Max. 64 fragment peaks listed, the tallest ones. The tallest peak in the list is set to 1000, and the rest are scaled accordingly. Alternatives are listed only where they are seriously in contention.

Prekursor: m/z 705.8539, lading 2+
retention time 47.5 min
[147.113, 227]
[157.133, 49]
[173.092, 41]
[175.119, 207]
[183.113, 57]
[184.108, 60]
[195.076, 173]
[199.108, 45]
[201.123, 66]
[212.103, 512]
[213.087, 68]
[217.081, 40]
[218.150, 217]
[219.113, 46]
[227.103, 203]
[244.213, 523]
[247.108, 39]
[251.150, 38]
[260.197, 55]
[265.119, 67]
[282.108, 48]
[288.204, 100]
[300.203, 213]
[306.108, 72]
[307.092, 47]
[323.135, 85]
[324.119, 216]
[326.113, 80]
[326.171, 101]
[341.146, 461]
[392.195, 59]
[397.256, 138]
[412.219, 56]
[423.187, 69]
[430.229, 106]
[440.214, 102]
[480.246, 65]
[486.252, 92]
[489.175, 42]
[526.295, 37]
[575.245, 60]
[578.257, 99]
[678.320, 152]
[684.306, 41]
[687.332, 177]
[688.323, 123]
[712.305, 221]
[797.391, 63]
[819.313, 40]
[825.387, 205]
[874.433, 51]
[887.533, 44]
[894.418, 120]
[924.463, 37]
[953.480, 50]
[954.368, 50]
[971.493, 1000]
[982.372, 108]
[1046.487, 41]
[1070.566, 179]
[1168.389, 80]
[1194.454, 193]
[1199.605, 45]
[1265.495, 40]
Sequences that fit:
  NPEVPSNFEHIK	99%
Elemental formula: C63H95N17O20
Calculated mass: 1409.6939 Da
Error: -0.5 ppm
Explained intensity: 52%
Bond coverage: 7 of 11
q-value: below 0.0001
Source protein: Actin binding protein, putative (EHI_104390, C4LZ50)
Taxon: Entamoeba histolytica
Neutral mass: 1409.693 Da
Order taken from the database: N1-P2, P5-F8
What each peak is:
147.11,y(1)
184.11,a(2)
195.08,b(2)-NH3
199.11,internal-PE-CO
212.10,b(2)
227.10,internal-PE
251.15,internal-HI
260.20,y(2)
323.14,b(3)-H2O
324.12,b(3)-NH3
326.17,internal-PEV
341.15,b(3)
397.26,y(3)
412.22,a(4)
423.19,b(4)-NH3
440.21,b(4)
486.25,y(8)^2
526.30,y(4)
575.25,internal-PSNFE
712.31,internal-PSNFEH
953.48,y(8)-H2O
971.49,y(8)
1070.57,y(9)
1199.61,y(10)

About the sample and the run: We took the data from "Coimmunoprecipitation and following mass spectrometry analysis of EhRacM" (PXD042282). The sample comes from Entamoeba histolytica HM-1:IMSS. Experimental condition: strain: HM-1:IMSS; material: trophozoites; genotype: HA-EhRacM overexpression; treatment: DSP crosslinking; medium: BIS medium; extract: anti-HA co-immunoprecipitation eluate. Protein cleavage by trypsin. Mass spectrometer: Orbitrap Fusion Lumos.